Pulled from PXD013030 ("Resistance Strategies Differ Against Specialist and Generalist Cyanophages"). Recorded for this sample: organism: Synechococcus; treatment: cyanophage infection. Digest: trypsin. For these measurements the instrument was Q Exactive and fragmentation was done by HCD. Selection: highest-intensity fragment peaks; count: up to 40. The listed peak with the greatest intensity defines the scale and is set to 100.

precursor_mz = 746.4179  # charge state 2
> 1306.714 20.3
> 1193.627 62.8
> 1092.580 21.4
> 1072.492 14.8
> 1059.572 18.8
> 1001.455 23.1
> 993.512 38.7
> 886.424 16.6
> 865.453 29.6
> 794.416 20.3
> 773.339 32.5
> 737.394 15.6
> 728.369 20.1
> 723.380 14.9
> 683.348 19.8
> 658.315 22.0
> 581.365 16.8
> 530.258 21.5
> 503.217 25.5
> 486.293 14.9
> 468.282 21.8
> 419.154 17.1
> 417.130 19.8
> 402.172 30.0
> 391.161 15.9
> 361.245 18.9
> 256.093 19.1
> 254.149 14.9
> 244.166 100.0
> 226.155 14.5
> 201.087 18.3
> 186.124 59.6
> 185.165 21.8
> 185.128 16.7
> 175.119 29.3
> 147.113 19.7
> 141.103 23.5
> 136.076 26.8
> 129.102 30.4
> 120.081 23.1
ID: K(cam)LTVQAAAFTASAR
ID confidence: about even, 60%
Also possible: (cam)-KLTVQAAAFTASAR, less likely, 25%
Peak labels for the leading candidate:
mz,ion
120.081,Imm-F
175.119,y1
723.380,y7
794.416,y8
865.453,y9
993.512,y10
1092.580,y11
1193.627,y12
1306.714,y13